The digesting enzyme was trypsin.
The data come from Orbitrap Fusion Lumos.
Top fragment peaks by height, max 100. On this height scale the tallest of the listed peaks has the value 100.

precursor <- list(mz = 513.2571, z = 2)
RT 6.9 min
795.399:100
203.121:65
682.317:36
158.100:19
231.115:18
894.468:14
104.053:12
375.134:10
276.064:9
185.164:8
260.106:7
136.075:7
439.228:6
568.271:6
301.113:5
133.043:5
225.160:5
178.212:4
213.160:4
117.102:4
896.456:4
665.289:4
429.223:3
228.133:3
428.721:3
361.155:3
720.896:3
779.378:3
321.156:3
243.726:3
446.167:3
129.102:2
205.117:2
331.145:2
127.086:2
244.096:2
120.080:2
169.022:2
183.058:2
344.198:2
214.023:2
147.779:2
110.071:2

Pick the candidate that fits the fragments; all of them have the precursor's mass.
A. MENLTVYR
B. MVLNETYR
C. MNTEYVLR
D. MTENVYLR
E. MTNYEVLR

B, which is MVLNETYR.

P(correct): 99%
Explained peaks:
| m/z | ion |
|---|---|
| 104.053 | imm M |
| 136.075 | imm Y |
| 185.164 | VL-CO internal |
| 203.121 | a2 |
| 213.160 | VL internal |
| 228.133 | LN internal |
| 231.115 | b2 |
| 321.156 | y2-NH3 |
| 344.198 | b3 |
| 439.228 | y3 |
| 568.271 | y4 |
| 665.289 | y5-NH3 |
| 682.317 | y5 |
| 795.399 | y6 |
| 894.468 | y7 |